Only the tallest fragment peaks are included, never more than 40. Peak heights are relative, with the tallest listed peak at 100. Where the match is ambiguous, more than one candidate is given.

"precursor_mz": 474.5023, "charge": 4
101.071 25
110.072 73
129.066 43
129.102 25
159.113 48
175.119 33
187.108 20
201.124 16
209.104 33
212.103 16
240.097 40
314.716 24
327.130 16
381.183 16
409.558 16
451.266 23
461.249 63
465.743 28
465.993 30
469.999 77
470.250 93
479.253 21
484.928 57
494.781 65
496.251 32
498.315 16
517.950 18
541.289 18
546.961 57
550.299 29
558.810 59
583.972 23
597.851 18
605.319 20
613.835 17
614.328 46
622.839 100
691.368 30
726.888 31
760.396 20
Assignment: QQSVAHQQSGSELALRR (99%)
Modified residues: none
Formula: C77H131N29O27
Precursor error: +1.7 ppm
Share of listed intensity explained: 78%
Source protein: Kinesin-like protein KIF20A (KIF20A, O95235)
Residues: 660-676
Observed mass: 1893.980 Da
Explained peaks: 101.07 [a1], 110.07 [immonium H], 159.11 [SV-CO internal], 175.12 [y1], 187.11 [SV internal], 209.10 [AH internal], 240.10 [b2-NH3], 314.72 [y5(2+)], 327.13 [b3-NH3], 451.27 [y8(2+)], 461.25 [y12(3+)], 470.00 [parent-H2O(4+)], 470.25 [parent-NH3(4+)], 484.93 [y13(3+)], 494.78 [y9(2+)], 496.25 [b5-H2O], 498.32 [y4-NH3], 517.95 [y14(3+)], 546.96 [y15(3+)], 550.30 [y10-NH3(2+)], 558.81 [y10(2+)], 613.84 [y11-H2O(2+)], 614.33 [y11-NH3(2+)], 622.84 [y11(2+)], 691.37 [y12(2+)], 726.89 [y13(2+)]

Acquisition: Sample organism: Homo sapiens. Conditions of this sample: strain: HCC1937; material: cells; extract: HLA class I bound peptides (immunoprecipitation); method: Q Exactive. Method used for fragmentation: HCD.